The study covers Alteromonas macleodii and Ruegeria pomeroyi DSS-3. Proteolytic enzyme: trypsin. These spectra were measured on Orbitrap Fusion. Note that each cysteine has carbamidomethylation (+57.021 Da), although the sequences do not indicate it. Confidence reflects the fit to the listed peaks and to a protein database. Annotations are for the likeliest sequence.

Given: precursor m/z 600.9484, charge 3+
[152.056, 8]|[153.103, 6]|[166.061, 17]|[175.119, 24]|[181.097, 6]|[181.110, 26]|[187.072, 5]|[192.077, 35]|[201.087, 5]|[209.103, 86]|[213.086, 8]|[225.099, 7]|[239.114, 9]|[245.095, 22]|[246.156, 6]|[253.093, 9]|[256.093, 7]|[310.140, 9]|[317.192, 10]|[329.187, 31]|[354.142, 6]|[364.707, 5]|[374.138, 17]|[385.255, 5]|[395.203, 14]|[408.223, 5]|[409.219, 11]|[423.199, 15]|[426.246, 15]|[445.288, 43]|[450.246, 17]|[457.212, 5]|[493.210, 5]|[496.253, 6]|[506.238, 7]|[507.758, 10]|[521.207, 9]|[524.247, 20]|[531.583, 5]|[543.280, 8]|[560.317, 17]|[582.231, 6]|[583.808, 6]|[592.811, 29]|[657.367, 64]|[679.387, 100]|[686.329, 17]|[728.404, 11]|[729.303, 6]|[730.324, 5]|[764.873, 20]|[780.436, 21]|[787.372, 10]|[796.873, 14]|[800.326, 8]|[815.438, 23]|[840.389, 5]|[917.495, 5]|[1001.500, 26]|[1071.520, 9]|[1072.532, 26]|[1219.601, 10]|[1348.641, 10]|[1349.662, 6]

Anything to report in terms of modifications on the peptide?
Yes. Reportable: oxidation on M4.

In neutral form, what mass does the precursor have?
1799.823 Da, calculated as (m/z − 1.00728) × 3.

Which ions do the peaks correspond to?
y1 at 175.119, y2 at 246.156, y3 at 317.192, y4 at 445.288, y5 at 560.317, y6 at 657.367, y6++ at 329.187, y7 at 728.404, y7++ at 364.707, y8 at 815.438, y8++ at 408.223, y10 at 1001.500, y11 at 1072.532, y12 at 1219.601, y13 at 1348.641, y15++ at 796.873, y15+++ at 531.583, b2 at 209.103, b5 at 582.231, b6 at 729.303, y15-CH4SO++ at 764.873, a2 at 181.110, internal-GE at 187.072, internal-PD at 213.086, internal-PM(ox) at 245.095, internal-PM(ox)E at 374.138, internal-PM(ox)EF at 521.207

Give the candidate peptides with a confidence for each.
1) AHPM(ox)EFAGESAPDKAAR	almost certain, 99%
Likely interfering peptide: VADHTPGVPGPR, 2+, precursor 601.82. Ions: b4 at 423.199, y4 at 426.246, b5 at 524.247, y7 at 679.387, y8 at 780.436, y9 at 917.495